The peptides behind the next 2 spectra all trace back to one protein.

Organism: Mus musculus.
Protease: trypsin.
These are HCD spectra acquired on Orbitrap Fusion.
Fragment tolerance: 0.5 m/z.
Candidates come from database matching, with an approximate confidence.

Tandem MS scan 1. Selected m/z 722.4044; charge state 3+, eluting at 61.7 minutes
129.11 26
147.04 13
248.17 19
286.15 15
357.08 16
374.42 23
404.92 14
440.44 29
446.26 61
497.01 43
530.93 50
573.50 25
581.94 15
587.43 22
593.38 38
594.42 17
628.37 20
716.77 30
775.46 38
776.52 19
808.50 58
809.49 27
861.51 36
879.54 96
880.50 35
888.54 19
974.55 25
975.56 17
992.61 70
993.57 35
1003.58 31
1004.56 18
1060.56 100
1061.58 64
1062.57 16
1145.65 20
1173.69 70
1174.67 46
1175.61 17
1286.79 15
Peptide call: ITRQEFIDGILASKFPTTK
Certainty: 99%
Peaks accounted for: 129.11 -> y1-H2O; 147.04 -> y1; 248.17 -> y2; 404.92 -> y7 2+; 440.44 -> y8 2+; 446.26 -> y4; 497.01 -> y9 2+; 530.93 -> b9 2+; 581.94 -> y11 2+; 587.43 -> b10 2+; 593.38 -> y5; 594.42 -> y5 M+1; 628.37 -> b5; 716.77 -> parent-H2O 3+; 775.46 -> b6; 776.52 -> b6 M+1; 808.50 -> y7; 809.49 -> y7 M+1; 861.51 -> y8-H2O; 879.54 -> y8; 880.50 -> y8 M+1; 888.54 -> b7; 992.61 -> y9; 993.57 -> y9 M+1; 1003.58 -> b8; 1004.56 -> b8 M+1; 1060.56 -> b9; 1061.58 -> b9 M+1; 1145.65 -> y11-NH3 or a10; 1173.69 -> b10; 1174.67 -> b10 M+1; 1286.79 -> b11

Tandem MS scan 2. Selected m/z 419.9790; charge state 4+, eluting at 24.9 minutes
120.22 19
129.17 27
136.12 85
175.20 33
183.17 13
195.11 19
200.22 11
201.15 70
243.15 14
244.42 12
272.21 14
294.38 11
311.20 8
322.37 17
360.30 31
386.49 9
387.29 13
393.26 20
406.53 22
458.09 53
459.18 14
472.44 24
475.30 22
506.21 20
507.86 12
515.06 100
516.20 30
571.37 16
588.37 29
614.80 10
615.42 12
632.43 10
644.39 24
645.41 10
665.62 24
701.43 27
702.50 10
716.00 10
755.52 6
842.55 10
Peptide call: AKEEIYNQLLDKGR
Certainty: 99%
Peaks accounted for: 136.12 -> Y immonium; 175.20 -> y1; 183.17 -> b2-NH3; 200.22 -> b2; 311.20 -> b3-H2O; 360.30 -> y3; 472.44 -> y8 2+; 475.30 -> y4; 571.37 -> b5; 588.37 -> y5; 701.43 -> y6; 702.50 -> y6 M+1

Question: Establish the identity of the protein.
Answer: Microtubule-actin cross-linking factor 1, isoforms 6/7 (Macf1, Q69ZZ9).